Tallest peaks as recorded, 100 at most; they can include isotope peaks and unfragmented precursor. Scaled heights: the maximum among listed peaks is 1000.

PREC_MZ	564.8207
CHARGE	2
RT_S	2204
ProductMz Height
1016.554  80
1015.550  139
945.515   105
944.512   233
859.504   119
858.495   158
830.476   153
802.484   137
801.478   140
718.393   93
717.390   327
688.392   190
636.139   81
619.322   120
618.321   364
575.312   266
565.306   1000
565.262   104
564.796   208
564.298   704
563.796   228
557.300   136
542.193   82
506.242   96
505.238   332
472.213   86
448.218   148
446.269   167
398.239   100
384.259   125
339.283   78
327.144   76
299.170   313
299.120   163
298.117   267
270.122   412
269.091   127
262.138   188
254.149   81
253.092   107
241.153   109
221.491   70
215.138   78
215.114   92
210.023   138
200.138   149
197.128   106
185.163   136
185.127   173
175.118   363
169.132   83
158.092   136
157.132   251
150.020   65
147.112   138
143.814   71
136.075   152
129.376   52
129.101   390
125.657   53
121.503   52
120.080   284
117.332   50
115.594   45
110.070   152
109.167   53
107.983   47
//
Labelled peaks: y1 at 147.112; y2 at 262.138; y3 at 448.218; y4 at 505.238; y5 at 618.321; y6 at 717.390; y7 at 830.476; y8 at 944.512; y9 at 1015.550; b2 at 185.127; b3 at 299.170; y1-H2O at 129.101; a2 at 157.132; ANLV internal at 398.239; y4 13C at 506.242; y5 13C at 619.322; y6 13C at 718.393; y8 13C at 945.515; y9 13C at 1016.554
Putative peptide: IANLVIGWDK, almost certain
Intensity explained: 33%
Cleavages seen: 9 of 9
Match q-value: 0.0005
Protein: DUF2911 domain-containing protein (Fjoh_4199, A5FC63)
Position in protein: 168-177
Species: Flavobacterium johnsoniae
Residues whose order the peaks leave open: none

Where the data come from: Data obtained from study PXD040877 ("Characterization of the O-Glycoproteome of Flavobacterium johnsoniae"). The sample analysed here came from Flavobacterium johnsoniae UW101. Conditions of this sample: strain: UW101; material: soluble fraction; extract: SDS-PAGE gel bands, trypsin digest. The protease here was trypsin. For these measurements the instrument was Orbitrap Fusion Lumos.